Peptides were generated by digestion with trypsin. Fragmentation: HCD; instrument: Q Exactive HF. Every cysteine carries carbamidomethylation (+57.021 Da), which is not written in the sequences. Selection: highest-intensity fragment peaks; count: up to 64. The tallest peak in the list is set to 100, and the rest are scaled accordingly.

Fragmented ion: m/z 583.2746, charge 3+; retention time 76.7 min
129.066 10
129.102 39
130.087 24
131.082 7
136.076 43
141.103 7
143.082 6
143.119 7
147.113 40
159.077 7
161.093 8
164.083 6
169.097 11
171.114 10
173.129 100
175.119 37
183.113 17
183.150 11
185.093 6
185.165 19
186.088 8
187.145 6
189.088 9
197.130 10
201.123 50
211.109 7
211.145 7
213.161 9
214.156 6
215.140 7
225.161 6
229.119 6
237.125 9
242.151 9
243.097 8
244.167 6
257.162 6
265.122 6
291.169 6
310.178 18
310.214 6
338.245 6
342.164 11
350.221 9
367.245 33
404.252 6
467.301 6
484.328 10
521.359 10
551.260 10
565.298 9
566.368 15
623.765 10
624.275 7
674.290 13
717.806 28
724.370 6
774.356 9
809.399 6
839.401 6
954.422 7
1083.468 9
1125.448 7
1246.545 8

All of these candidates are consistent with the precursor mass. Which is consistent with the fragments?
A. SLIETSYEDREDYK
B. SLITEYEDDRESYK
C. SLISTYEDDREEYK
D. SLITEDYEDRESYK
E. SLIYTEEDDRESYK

C = SLISTYEDDREEYK.

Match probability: 99%
Fragment ions:
- 129.102: y1-H2O
- 130.087: y1-NH3
- 136.076: imm(Y)
- 147.113: y1
- 161.093: internal ST-CO
- 173.129: a2
- 183.113: b2-H2O
- 189.088: internal ST
- 201.123: b2
- 211.109: y3-H2O²⁺
- 237.125: internal TY-CO
- 265.122: internal TY
- 310.178: y2
- 623.765: y9²⁺
- 674.290: y10²⁺
- 717.806: y11²⁺
- 724.370: y5
- 774.356: y12²⁺
- 839.401: y6
- 954.422: y7
- 1083.468: y8
- 1246.545: y9